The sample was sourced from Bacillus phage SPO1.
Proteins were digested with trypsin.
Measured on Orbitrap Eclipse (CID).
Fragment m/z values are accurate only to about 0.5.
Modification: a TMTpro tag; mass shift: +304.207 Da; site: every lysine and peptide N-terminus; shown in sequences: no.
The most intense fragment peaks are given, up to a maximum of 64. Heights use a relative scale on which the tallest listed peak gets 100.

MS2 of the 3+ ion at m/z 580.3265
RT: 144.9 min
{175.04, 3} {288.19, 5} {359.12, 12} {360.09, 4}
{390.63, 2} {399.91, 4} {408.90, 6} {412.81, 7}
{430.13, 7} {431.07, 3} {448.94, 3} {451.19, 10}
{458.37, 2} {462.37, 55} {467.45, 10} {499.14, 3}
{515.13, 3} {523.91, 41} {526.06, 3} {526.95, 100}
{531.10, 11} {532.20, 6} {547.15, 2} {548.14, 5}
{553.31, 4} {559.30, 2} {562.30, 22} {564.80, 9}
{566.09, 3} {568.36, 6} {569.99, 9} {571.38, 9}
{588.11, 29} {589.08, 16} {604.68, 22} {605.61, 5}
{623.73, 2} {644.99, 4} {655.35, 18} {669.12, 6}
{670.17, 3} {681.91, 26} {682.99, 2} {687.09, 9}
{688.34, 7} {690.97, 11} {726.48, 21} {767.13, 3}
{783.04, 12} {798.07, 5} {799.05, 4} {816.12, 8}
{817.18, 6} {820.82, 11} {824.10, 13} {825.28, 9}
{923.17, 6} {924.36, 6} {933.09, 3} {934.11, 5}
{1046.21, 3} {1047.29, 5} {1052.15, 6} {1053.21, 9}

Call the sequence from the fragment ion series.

From precursor m/z 580.3265 and charge 3+, the neutral mass comes to 1737.958 Da.

Stepping through the y ions from the C-terminus, beginning from water plus a proton (19.018):
y1 175.04: +156.02 = R
y2 288.19: +113.15 = L/I
y3 359.12: +70.93 = A
y4 430.13: +71.01 = A
y5 531.10: +100.97 = T
y6 588.11: +57.01 = G
y7 687.09: +98.98 = V
y8 816.12: +129.03 = E
MH+ - last y ion: 922.84 = perhaps K(+304.21) + W, after taking off the terminal +304.21 (order unknown)

b series | from N-terminus | start H+ (1.007):
b ion 767.13: +766.12 = an unresolved gap
b ion 824.10: +56.97 = G
b ion 923.17: +99.07 = V

Putting the steps together: (766.12 Da)GVEVGTAALR. This is not a full sequence. Mass does not tell L from I, so L stands for either.

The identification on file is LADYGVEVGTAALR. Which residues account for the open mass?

Gap 766.12 -> (tmtpro)-LADY (766.419)
Calculated mass 1737.959 Da; observed 1737.958 Da.

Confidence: 0.99
Explained peaks: 175.04 y1 | 288.19 y2 | 359.12 y3 | 360.09 y3 M+1 | 430.13 y4 | 431.07 y4 M+1 | 462.37 b6++ | 526.95 b7++ | 531.10 y5 | 568.36 y11++ | 569.99 y6-H2O | 588.11 y6 | 604.68 b9++ | 655.35 b10++ | 681.91 b11-H2O++ | 687.09 y7 | 690.97 b11++ | 726.48 b12++ | 767.13 b4 | 783.04 b13++ | 816.12 y8 | 824.10 b5 | 923.17 b6